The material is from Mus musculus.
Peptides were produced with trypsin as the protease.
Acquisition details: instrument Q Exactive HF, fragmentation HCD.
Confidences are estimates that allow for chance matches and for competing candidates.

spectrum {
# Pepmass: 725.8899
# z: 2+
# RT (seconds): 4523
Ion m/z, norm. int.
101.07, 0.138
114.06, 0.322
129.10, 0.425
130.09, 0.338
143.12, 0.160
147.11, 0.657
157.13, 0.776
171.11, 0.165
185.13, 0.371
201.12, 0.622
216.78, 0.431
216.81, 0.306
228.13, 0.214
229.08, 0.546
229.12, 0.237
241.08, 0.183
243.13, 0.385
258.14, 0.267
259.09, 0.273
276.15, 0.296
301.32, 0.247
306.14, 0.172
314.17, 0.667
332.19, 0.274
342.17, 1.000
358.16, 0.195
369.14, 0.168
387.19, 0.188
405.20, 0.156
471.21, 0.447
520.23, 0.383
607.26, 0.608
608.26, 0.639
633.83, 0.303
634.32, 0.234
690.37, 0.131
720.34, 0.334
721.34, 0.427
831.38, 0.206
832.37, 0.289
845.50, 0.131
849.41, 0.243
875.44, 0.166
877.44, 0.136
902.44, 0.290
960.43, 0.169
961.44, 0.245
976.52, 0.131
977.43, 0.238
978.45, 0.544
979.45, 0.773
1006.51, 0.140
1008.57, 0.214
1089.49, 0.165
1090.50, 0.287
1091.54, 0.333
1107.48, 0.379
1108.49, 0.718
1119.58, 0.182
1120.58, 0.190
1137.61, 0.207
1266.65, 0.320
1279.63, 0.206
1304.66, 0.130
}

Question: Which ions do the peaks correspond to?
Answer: 147.11: y(1) +K | 332.19: y(3) +GQ | 845.50: y(7) | 1008.57: y(8) +Y | 1137.61: y(9) +E | 1266.65: y(10) +E | 633.83: y(10)++ | 690.37: y(11)++ +I | 185.13: b(2) +AI | 314.17: b(3) +E | 1006.51: b(8) | 1119.58: b(9) +I | 1304.66: b(11) +GQ | 129.10: y(1)-H2O | 130.09: y(1)-NH3 | 258.14: y(2)-NH3 | 1120.58: y(9)-NH3 | 157.13: a(2) | 101.07: imm. Q

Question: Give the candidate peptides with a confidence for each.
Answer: AIEEYMRLIGQK
P(correct): 99%
Alternatives: -

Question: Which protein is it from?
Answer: Ras/Rap GTPase-activating protein SynGAP (Syngap1, F6SEU4), residues 493 to 504.